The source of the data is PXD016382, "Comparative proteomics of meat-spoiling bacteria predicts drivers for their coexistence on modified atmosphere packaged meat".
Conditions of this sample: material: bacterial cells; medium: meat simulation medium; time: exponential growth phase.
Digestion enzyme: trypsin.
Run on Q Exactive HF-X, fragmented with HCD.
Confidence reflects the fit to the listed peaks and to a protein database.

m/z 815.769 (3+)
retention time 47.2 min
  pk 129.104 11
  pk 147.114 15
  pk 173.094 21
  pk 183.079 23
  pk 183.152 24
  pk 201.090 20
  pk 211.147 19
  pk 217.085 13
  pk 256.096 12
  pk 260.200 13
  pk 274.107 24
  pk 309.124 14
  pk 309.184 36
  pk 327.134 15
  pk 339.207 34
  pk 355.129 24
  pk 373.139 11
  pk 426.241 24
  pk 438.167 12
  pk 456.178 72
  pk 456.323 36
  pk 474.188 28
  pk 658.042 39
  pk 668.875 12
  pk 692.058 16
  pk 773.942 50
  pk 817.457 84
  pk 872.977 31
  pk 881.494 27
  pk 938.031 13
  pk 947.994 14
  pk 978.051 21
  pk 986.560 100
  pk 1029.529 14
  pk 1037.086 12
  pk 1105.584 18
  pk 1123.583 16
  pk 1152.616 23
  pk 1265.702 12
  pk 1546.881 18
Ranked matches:
1. EAGDTPLQSPIAINSEHTQPVIK [0.99]
Explained intensity: 81%
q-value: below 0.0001
From protein: carbonic anhydrase (KII88_00520, A0AB35FWV9)
Protein positions: 14-36
Protein's organism: Leuconostoc gelidum
Neutral mass: 2444.285 Da
Marked peaks:
- y_1, 147.114
- y_2, 260.200
- y_4, 456.323
- y_10, 1152.616
- y_11, 1265.702
- y_12^2, 668.875
- y_14, 1546.881
- y_14^2, 773.942
- y_15^2, 817.457
- y_16^2, 881.494
- y_17^2, 938.031
- y_18^2, 986.560
- y_19^2, 1037.086
- b_2, 201.090
- b_4, 373.139
- b_5, 474.188
- y_1-H2O, 129.104
- y_16-NH3^2, 872.977
- y_18-NH3^2, 978.051
- b_2-H2O, 183.079
- b_4-H2O, 355.129
- b_5-H2O, 456.178
- a_2, 173.094
- int PL-CO, 183.152
- int PL, 211.147
- int DT, 217.085
- int GDT-H2O, 256.096
- int GDT, 274.107
- int PLQ, 339.207
- int PLQS, 426.241